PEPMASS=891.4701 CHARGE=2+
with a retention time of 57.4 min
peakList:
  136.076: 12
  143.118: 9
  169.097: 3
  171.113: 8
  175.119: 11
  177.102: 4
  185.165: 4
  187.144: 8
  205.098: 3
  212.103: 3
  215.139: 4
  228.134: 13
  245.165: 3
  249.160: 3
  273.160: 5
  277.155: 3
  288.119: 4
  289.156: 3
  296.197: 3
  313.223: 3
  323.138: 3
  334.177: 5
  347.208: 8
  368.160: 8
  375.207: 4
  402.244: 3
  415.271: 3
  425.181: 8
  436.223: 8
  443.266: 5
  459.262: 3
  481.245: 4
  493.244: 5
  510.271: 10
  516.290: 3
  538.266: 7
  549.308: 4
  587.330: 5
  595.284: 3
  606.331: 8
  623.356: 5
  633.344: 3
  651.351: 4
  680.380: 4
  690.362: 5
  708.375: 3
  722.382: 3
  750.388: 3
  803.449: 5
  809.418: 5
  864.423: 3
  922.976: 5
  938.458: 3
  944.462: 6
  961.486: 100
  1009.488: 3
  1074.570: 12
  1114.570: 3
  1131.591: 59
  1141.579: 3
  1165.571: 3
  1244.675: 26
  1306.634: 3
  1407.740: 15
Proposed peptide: GIGFYLGLPNYANNLR
Probability: 99%
PTMs: none | Calculated mass: 1780.9261 Da | Error: -0.2 ppm | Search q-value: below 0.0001 | Source protein: Luciferase-like domain-containing protein (FRAAL6623, Q0RBE0) | Location: 202-217 | Species: Frankia alni
Assignments: Imm-Y = 136.076; a2 = 143.118; b2 = 171.113; y1 = 175.119; int GF-28 = 177.102; int GF = 205.098; int PN = 212.103; b3 = 228.134; int YL-28 = 249.160; int YL = 277.155; int YLG = 334.177; a4 = 347.208; int GFY = 368.160; b4 = 375.207; y3 = 402.244; y8^2 = 481.245; a5 = 510.271; y4 = 516.290; b5 = 538.266; y5 = 587.330; a6 = 623.356; b6-18 = 633.344; b6 = 651.351; a7 = 680.380; b7-18 = 690.362; b7 = 708.375; y6 = 750.388; b8-18 = 803.449; y8-17 = 944.462; y8 = 961.486; y9 = 1074.570; y10-17 = 1114.570; y10 = 1131.591; y11 = 1244.675; y12 = 1407.740

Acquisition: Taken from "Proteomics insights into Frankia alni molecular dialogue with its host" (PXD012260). Biological source: Frankia alni ACN14a. Sample conditions: strain: ACN14a. Digestion: trypsin. The instrument was Q Exactive.